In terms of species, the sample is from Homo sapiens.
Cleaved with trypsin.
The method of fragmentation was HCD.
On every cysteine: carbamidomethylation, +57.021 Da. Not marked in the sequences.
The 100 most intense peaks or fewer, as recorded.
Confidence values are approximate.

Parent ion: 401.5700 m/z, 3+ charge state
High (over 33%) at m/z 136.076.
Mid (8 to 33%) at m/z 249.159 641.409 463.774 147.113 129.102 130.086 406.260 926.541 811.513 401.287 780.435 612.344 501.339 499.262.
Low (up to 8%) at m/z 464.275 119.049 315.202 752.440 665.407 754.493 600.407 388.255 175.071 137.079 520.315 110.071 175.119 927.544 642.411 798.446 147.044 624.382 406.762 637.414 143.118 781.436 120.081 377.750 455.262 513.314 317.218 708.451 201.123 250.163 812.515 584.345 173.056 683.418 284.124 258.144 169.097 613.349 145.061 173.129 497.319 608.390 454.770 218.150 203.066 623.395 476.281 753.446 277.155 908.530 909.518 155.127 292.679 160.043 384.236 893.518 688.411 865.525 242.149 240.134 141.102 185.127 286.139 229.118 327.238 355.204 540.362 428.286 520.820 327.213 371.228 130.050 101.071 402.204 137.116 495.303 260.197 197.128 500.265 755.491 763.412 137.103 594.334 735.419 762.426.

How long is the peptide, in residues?
Length: 11 residues.

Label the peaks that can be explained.
- y(1), 147.113
- y(2), 218.150
- y(3), 315.202
- y(4), 428.286
- y(6), 641.409
- y(7), 754.493
- y(7)++, 377.750
- y(8), 811.513
- y(8)++, 406.260
- y(9), 926.541
- y(9)++, 463.774
- y(10)++, 520.315
- b(2), 277.155
- y(1)-H2O, 129.102
- y(1)-NH3, 130.086
- y(2)-NH3, 201.123
- y(6)-NH3, 624.382
- y(9)-NH3, 909.518
- y(9)-NH3++, 455.262
- a(2), 249.159
- internal PA-CO, 141.102
- internal N(deam)G-CO, 145.061
- internal PA, 169.097
- internal N(deam)G, 173.056
- internal LN(deam), 229.118
- internal LN(deam)G, 286.139
- internal LGR, 327.213
- internal GLGR, 384.236
- Y immonium, 136.076
- Y immonium 13C, 137.079
- a(2) 13C, 250.163
- y(8)++ 13C, 406.762
- y(9)++ 13C, 464.275
- y(10)++ 13C, 520.820
- y(6) 13C, 642.411
- y(7) 13C, 755.491
- y(8) 13C, 812.515
- y(9) 13C, 927.544

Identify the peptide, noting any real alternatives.
#1 YLN(deam)GLGRLPAK, probability 90%

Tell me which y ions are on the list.
y1, y2, y3, y4, y6, y7, y8, y9 and y10.

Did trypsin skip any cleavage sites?
Number missed: 1, directly after R7.

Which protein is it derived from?
E3 SUMO-protein ligase PIAS4 (PIAS4, Q8N2W9), residues 115 to 125.